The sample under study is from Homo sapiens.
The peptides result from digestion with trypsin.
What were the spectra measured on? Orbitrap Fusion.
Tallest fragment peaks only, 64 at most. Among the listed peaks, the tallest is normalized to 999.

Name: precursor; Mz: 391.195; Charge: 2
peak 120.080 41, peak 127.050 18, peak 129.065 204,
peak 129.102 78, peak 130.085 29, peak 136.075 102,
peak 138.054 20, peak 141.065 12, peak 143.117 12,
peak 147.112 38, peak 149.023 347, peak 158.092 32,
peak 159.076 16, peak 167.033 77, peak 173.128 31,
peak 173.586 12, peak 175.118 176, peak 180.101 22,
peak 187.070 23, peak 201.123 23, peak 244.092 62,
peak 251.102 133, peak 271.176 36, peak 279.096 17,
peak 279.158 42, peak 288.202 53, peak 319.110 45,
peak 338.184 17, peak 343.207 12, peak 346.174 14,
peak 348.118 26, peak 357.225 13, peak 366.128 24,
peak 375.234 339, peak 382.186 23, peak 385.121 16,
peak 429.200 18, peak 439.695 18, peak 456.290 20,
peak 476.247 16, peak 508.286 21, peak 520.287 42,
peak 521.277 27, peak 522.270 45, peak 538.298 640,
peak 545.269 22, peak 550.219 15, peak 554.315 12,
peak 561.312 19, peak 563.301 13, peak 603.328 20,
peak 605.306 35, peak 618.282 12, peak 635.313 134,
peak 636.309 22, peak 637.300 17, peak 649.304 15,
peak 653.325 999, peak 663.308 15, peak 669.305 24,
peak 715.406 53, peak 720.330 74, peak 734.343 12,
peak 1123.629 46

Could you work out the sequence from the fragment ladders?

Neutral mass 780.375 Da (precursor m/z 391.195, 2+).

The y series is read from the C-terminus and starts from water plus a proton (19.018):
y1 175.118: +156.100 = R
y2 288.202: +113.084 = L/I
y3 375.234: +87.032 = S
y4 538.298: +163.064 = Y
y5 653.325: +115.027 = D
From the last y ion to the intact peptide (MH+): 128.06 = a gap consistent with Q, or A + G

The b ladder begins at 1.007 (a proton) and is read from the N-terminus:
b ion 129.065: +128.058 = a gap consistent with Q, or A + G
b ion 244.092: +115.027 = D

From these steps alone: [128.058]DYSLR. I and L are not distinguished.

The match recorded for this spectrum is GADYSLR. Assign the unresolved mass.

GA weighs 128.059, for the gap of 128.058.
Total: 780.377 Da calculated, 780.375 Da from the precursor.

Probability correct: 99%
Explained peaks: 175.118 [y1 +R], 288.202 [y2 +L], 375.234 [y3 +S], 538.298 [y4 +Y], 653.325 [y5 +D], 129.065 [b2 +GA], 244.092 [b3 +D], 158.092 [y1-NH3], 271.176 [y2-NH3], 357.225 [y3-H2O], 520.287 [y4-H2O], 635.313 [y5-H2O], 382.186 [p-H2O 2+], 159.076 [internal-AD-CO], 173.128 [internal-SL-CO], 187.070 [internal-AD], 201.123 [internal-SL], 251.102 [internal-YS], 279.096 [internal-DY], 348.118 [internal-DYS-H2O], 366.128 [internal-DYS], 136.075 [immonium Y]